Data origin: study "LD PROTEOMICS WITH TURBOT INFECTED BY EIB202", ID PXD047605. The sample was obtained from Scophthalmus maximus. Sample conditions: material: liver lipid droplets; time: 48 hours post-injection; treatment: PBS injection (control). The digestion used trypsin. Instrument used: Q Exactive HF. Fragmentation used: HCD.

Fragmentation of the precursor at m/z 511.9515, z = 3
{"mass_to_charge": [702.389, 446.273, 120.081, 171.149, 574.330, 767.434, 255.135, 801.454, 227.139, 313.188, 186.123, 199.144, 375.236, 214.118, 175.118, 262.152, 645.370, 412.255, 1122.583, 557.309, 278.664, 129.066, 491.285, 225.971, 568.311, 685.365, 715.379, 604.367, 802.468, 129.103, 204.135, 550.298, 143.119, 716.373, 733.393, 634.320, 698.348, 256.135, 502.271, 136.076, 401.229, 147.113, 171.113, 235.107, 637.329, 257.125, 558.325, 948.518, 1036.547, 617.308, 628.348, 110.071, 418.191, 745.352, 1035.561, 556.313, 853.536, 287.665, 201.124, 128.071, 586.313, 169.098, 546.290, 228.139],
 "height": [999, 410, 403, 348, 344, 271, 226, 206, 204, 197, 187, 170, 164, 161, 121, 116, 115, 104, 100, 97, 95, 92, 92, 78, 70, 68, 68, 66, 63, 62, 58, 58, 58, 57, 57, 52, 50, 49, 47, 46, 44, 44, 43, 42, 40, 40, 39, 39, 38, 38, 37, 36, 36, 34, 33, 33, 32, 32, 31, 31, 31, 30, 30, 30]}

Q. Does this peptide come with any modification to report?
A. No, nothing to report.

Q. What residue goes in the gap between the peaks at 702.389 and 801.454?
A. The observed gap, 99.065, agrees with the residue mass of valine (V), 99.068.

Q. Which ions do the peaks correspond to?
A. F immonium (120.08) | GA internal (129.07) | a2 (171.15) | y1 (175.12) | VN-CO internal (186.12) | b2 (199.14) | LS internal (201.12) | VN internal (214.12) | SF internal (235.11) | GAQ internal (257.13) | y2 (262.15) | y5-H2O++ (278.66) | y5++ (287.67) | b3 (313.19) | y3 (375.24) | y8++ (401.23) | b4 (412.26) | y4 (446.27) | y5-H2O (556.31) | y5-NH3 (557.31) | a6 (558.33) | b6-H2O (568.31) | y5 (574.33) | b6 (586.31) | y6-NH3 (628.35) | y6 (645.37) | y7-NH3 (685.37) | y7 (702.39) | b7-H2O (715.38) | b7-NH3 (716.37) | b7 (733.39) | y8 (801.45) | y9 (948.52) | y10 (1035.56) | y11 (1122.58)

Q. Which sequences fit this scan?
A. VVNVSSFVGAQALSR (confidence 99%)

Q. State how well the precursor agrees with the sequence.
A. Taking 511.9510 as the calculated m/z, the error equals +1.0 ppm.